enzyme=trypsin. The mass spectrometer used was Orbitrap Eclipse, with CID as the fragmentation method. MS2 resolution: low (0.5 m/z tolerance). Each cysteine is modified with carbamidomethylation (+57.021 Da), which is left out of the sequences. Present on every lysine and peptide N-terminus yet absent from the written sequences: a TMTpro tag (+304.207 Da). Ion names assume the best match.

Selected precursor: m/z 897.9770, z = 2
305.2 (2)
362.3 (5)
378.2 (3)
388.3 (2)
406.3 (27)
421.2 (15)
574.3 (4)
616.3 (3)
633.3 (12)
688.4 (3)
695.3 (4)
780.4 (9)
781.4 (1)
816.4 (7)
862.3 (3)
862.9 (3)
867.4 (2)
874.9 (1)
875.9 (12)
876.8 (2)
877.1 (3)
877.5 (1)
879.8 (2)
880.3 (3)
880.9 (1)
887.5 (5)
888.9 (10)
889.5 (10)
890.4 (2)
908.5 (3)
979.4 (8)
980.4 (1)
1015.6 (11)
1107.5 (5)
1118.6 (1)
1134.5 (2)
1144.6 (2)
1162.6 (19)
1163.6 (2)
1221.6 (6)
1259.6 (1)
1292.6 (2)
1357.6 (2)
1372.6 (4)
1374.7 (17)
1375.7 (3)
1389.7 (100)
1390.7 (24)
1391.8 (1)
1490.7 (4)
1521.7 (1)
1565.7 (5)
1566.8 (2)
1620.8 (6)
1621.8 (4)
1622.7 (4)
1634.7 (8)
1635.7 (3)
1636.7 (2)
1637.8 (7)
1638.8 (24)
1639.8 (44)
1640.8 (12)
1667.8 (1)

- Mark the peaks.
  421.2 -> y3 +FVR, 633.3 -> y5 +PD, 780.4 -> y6 +F, 908.5 -> y7 +Q, 979.4 -> y8 +A, 1107.5 -> y9 +Q, 1221.6 -> y10 +N, 1389.7 -> y12 +PA, 695.3 -> y12^2+, 406.3 -> b1 +T, 574.3 -> b3 +PA, 688.4 -> b4 +N, 816.4 -> b5 +Q, 887.5 -> b6 +A, 1015.6 -> b7 +Q, 1162.6 -> b8 +F, 1374.7 -> b10 +PD, 1620.8 -> b12 +FV, 616.3 -> y5-NH3, 1372.6 -> y12-NH3, 1144.6 -> b8-H2O, 1357.6 -> b10-NH3, 378.2 -> a1, 1134.5 -> a8, 888.9 -> p-H2O^2+, 781.4 -> y6 isotope, 980.4 -> y8 isotope, 1163.6 -> b8 isotope, 1375.7 -> b10 isotope, 1390.7 -> y12 isotope, 1621.8 -> b12 isotope

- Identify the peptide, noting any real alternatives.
  1. TPANQAQFPDFVR (0.99)